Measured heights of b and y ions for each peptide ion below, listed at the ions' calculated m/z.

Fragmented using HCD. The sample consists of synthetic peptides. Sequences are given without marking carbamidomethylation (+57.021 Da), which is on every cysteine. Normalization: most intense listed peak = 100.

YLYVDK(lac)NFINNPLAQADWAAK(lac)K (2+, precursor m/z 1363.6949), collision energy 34
147.113 : 12% y1
277.155 : 100% b2
347.229 : 56% y2
418.266 : 45% y3
440.218 : 38% b3
489.303 : 32% y4
539.286 : 5% b4
654.313 : 10% b5
675.382 : 55% y5
790.409 : 32% y6
854.429 : 10% b6
861.446 : 30% y7
968.472 : 8% b7
989.505 : 23% y8
1060.542 : 23% y9
1115.541 : 11% b8
1173.626 : 7% y10
1270.679 : 57% y11
1384.722 : 11% y12
1498.765 : 22% y13
1611.849 : 9% y14
1758.917 : 6% y15

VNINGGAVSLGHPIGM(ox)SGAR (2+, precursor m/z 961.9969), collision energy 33
175.119 : 18% y1
214.119 : 90% b2
303.178 : 10% y3
327.203 : 6% b3
390.210 : 13% y4
537.245 : 3% y5
594.266 : 21% y6
599.803 : 7% y12^2+
649.338 : 3% y13^2+
707.350 : 4% y7
713.367 : 10% y15^2+
741.878 : 23% y16^2+
767.396 : 15% b16^2+
804.403 : 100% y8
941.462 : 16% y9
998.484 : 34% y10
1111.568 : 13% y11
1198.600 : 35% y12
1297.668 : 10% y13
1425.727 : 5% y15
1482.748 : 6% y16
1533.784 : 38% b16

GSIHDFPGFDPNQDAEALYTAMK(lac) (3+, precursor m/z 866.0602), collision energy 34
110.071 : 57% y1^2+
258.145 : 20% b3
343.165 : 14% y5^2+
395.204 : 24% b4
510.231 : 75% b5
657.299 : 100% b6
754.352 : 19% b7
762.356 : 13% y13^2+
811.373 : 28% b8
958.442 : 32% b9
998.486 : 41% y8
1069.523 : 38% y9
1073.469 : 97% b10
1184.550 : 41% y10
1312.609 : 18% y11

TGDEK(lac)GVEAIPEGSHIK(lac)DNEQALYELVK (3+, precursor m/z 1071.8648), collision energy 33
147.113 : 26% y1
159.076 : 5% b2
246.181 : 31% y2
274.103 : 16% b3
359.265 : 21% y3
403.146 : 12% b4
488.308 : 22% y4
603.262 : 9% b5
651.371 : 15% y5
660.284 : 9% b6
759.352 : 9% b7
764.455 : 5% y6
846.907 : 4% b16^2+
886.465 : 4% y14^2+
958.492 : 9% y16^2+
959.432 : 10% b9
1071.539 : 100% y18^2+
1128.081 : 10% y19^2+
1163.600 : 7% y20^2+
1206.636 : 10% y10
1228.121 : 12% y21^2+
1306.166 : 13% y23^2+
1321.663 : 8% y11
1521.780 : 14% y12
1634.864 : 4% y13

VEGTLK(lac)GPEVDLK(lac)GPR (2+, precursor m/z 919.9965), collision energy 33
175.119 : 9% y1
229.118 : 8% b2
272.172 : 2% y2
286.140 : 6% b3
329.193 : 5% y3
387.187 : 4% b4
500.271 : 2% b5
529.309 : 2% y4
541.790 : 3% b10^2+
541.796 : 3% y9^2+
642.393 : 13% y5
670.364 : 2% y11^2+
700.388 : 1% b6
757.409 : 7% b7
757.420 : 7% y6
856.489 : 5% y7
985.531 : 2% y8
1082.573 : 36% b10
1082.584 : 36% y9
1139.605 : 100% y10
1339.722 : 36% y11
1452.806 : 7% y12
1610.875 : 2% y14

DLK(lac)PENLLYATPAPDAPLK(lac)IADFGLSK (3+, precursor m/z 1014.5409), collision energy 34
147.113 : 50% y1
229.118 : 77% b2
234.145 : 48% y2
404.250 : 24% y4
429.234 : 72% b3
551.319 : 72% y5
630.864 : 41% y11^2+
666.346 : 31% y6
737.383 : 64% y7
772.422 : 35% y14^2+
850.467 : 48% y8
882.457 : 56% b7
995.541 : 35% b8
1050.583 : 32% y9
1260.720 : 100% y11
1543.837 : 77% y14
1711.927 : 48% y16

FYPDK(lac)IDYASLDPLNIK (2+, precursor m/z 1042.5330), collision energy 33
147.113 : 29% y1
311.139 : 10% b2
374.240 : 18% y3
584.377 : 100% y5
699.404 : 13% y6
887.467 : 14% y15^2+
899.520 : 25% y8
1133.620 : 19% y10
1248.647 : 41% y11
1361.731 : 11% y12

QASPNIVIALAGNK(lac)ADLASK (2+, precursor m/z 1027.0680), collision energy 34
147.113 : 23% y1
200.103 : 49% b2
234.145 : 33% y2
287.135 : 31% b3
305.182 : 29% y3
384.188 : 5% b4
418.266 : 36% y4
498.231 : 11% b5
533.293 : 33% y5
604.330 : 33% y6
611.315 : 19% b6
710.383 : 11% b7
804.446 : 25% y7
823.467 : 7% b8
918.489 : 18% y8
975.511 : 85% y9
1046.548 : 77% y10
1159.632 : 51% y11
1230.669 : 100% y12
1442.821 : 56% y14
1555.905 : 8% y15
1767.001 : 7% y17

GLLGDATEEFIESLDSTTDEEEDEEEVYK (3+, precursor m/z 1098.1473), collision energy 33
147.113 : 38% y1
171.113 : 24% b2
284.197 : 16% b3
310.176 : 100% y2
341.218 : 6% b4
409.245 : 43% y3
456.245 : 7% b5
527.282 : 13% b6
538.287 : 46% y4
628.330 : 10% b7
667.330 : 31% y5
757.373 : 8% b8
796.372 : 35% y6
886.415 : 27% b9
911.399 : 54% y7
1033.484 : 40% b10
1040.442 : 57% y8
1146.568 : 22% b11
1169.484 : 59% y9
1275.610 : 10% b12
1298.527 : 31% y10
1413.554 : 58% y11
1514.602 : 40% y12
1615.649 : 19% y13
1702.681 : 9% y14
1817.708 : 6% y15

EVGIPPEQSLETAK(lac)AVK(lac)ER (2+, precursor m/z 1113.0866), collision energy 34
175.119 : 7% y1
229.118 : 5% b2
286.140 : 14% b3
304.162 : 2% y2
399.224 : 1% b4
504.278 : 6% y3
603.346 : 4% y4
674.383 : 8% y5
865.452 : 5% y14^2+
874.499 : 7% y6
913.978 : 100% y15^2+
945.536 : 6% y7
1046.584 : 12% y8
1048.565 : 2% y18^2+
1175.627 : 13% y9
1288.711 : 7% y10
1375.743 : 11% y11
1503.801 : 6% y12
1632.844 : 5% y13
1729.897 : 9% y14
1826.949 : 22% y15

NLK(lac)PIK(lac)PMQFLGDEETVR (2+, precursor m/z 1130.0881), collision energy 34
175.119 : 24% y1
228.134 : 15% b2
428.250 : 64% b3
504.278 : 7% y4
633.320 : 28% y5
805.369 : 16% y7
1065.521 : 12% y9
1421.673 : 100% y12
1621.789 : 10% y13
1831.926 : 51% y15

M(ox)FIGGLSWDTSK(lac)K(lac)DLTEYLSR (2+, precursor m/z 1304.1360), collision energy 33
175.119 : 52% y1
262.151 : 38% y2
295.111 : 95% b2
375.235 : 41% y3
408.195 : 100% b3
522.238 : 21% b5
538.298 : 61% y4
635.322 : 12% b6
667.341 : 34% y5
768.389 : 42% y6
881.473 : 72% y7
996.500 : 50% y8
1196.616 : 35% y9
1396.732 : 17% y10
1483.764 : 25% y11
1584.812 : 24% y12
1699.839 : 21% y13
1885.918 : 10% y14
1972.950 : 9% y15

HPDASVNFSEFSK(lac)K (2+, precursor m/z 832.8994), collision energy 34
147.113 : 31% y1
235.119 : 100% b2
347.229 : 42% y2
350.146 : 4% b3
421.183 : 6% b4
434.261 : 33% y3
508.215 : 2% b5
581.329 : 33% y4
607.283 : 3% b6
710.372 : 12% y5
721.326 : 8% b7
764.370 : 9% y13^2+
797.404 : 24% y6
868.395 : 7% b8
944.472 : 13% y7
955.427 : 5% b9
1058.515 : 27% y8
1084.469 : 14% b10
1157.584 : 12% y9
1231.538 : 5% b11
1244.616 : 14% y10
1315.653 : 26% y11
1318.570 : 16% b12
1430.680 : 24% y12
1518.686 : 4% b13
1527.733 : 22% y13